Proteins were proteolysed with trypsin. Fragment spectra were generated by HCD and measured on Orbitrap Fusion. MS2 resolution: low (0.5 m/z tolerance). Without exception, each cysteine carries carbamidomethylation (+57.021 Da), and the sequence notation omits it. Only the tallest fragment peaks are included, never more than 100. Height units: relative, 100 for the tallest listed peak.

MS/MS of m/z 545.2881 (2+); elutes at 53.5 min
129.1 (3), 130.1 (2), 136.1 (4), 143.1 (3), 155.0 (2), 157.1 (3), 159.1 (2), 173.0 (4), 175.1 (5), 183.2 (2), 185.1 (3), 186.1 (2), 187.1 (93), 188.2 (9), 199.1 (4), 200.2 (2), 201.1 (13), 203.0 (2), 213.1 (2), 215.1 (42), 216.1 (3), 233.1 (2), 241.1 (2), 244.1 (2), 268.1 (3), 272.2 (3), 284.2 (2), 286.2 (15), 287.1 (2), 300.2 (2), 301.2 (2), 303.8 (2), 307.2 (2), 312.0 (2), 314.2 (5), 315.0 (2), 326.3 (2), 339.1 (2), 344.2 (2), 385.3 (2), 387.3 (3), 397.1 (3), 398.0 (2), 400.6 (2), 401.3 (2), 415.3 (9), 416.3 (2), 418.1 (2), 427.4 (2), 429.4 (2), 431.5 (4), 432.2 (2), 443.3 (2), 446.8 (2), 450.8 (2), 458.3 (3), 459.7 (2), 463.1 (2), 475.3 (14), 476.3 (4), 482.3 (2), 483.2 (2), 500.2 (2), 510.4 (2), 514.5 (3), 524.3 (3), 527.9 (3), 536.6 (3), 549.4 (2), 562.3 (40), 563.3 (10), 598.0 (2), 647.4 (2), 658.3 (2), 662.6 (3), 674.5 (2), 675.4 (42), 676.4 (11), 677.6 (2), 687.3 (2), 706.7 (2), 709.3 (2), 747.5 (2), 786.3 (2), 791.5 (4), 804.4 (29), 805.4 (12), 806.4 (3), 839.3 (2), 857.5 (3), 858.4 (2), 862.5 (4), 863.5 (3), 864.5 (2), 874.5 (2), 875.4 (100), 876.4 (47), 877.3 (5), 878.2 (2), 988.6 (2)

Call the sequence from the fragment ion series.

Precursor (2+) at m/z 545.2881: neutral mass 1088.562 Da.

y ladder from the C-terminus, baseline water + proton = 19.018:
y1 175.1: +156.1 = R
y? 475.3: +300.2 = possibly H + Y, or N + W
y? 562.3: +87.0 = S
y? 675.4: +113.1 = L/I
y? 804.4: +129.0 = E
y? 875.4: +71.0 = A
y? 988.6: +113.2 = L/I
Difference between MH+ and the last y ion: 101.0 = T

b-ion series, N-terminus onward, starting at 1.007 (a proton):
b2 215.1: +214.1 = possibly D + V, or L/I + T
b3 286.2: +71.1 = A
b4 415.3: +129.1 = E

So far the sequence reads TLAELS<300.2>R, with masses in place of the unread parts. L stands for leucine or isoleucine, which have the same mass.

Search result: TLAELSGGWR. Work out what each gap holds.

GGW weighs 300.122, for the gap of 300.2.
Peptide mass: 1088.561 Da (calculated).

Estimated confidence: 99%
Identified fragments:
175.1  y1
187.1  a2
215.1  b2
268.1  b3-H2O
286.2  b3
387.3  a4
415.3  b4
416.3  b4 isotope
475.3  y4
476.3  y4 isotope
562.3  y5
563.3  y5 isotope
658.3  y6-NH3
675.4  y6
676.4  y6 isotope
786.3  y7-H2O
804.4  y7
805.4  y7 isotope
857.5  y8-H2O
875.4  y8
876.4  y8 isotope
988.6  y9